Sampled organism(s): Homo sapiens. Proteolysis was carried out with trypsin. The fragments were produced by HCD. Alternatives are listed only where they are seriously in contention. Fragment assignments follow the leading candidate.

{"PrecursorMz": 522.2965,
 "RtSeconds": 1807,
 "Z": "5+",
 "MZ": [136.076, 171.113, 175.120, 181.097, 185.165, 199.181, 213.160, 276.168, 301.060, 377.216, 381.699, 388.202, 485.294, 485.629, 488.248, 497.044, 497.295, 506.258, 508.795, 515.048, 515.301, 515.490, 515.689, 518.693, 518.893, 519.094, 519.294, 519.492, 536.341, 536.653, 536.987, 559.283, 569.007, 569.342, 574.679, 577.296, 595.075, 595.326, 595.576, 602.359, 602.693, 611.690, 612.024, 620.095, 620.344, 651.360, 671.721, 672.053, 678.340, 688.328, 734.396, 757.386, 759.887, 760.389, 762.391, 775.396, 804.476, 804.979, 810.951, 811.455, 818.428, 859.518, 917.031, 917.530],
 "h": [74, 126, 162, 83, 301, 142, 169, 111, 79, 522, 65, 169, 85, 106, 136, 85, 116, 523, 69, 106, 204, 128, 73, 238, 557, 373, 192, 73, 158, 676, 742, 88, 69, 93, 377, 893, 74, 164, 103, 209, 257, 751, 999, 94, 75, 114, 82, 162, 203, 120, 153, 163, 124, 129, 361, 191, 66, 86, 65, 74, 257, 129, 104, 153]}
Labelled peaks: y1 at 175.120; y2 at 276.168; y3 at 377.216; y4 at 506.258; y5 at 577.296; y6 at 678.340; y7 at 775.396; y7²⁺ at 388.202; b2 at 213.160; b9²⁺ at 536.341; b12³⁺ at 485.294; b14²⁺ at 804.476; b14³⁺ at 536.653; b15³⁺ at 569.007; b16²⁺ at 917.031; b16³⁺ at 611.690; y4-H2O at 488.248; y5-H2O at 559.283; y7-H2O at 757.386; y14-H2O²⁺ at 759.887; y14-NH3²⁺ at 760.389; a2 at 185.165; parent-H2O⁵⁺ at 518.693; parent-NH3⁵⁺ at 518.893; internal KVQY at 519.294; imm Y at 136.076; b12³⁺ iso1 at 485.629; parent-NH3⁵⁺ iso1 at 519.094; b14³⁺ iso1 at 536.987; b15³⁺ iso1 at 569.342; b16³⁺ iso1 at 612.024; b14²⁺ iso1 at 804.979; b16²⁺ iso1 at 917.530
Likeliest peptide: LVIRKVQYAPERPGPQPTAETTR
Confidence: high, 99%
Intensity explained: 69%
Taxon: Homo sapiens
Measured neutral mass: 2606.446 Da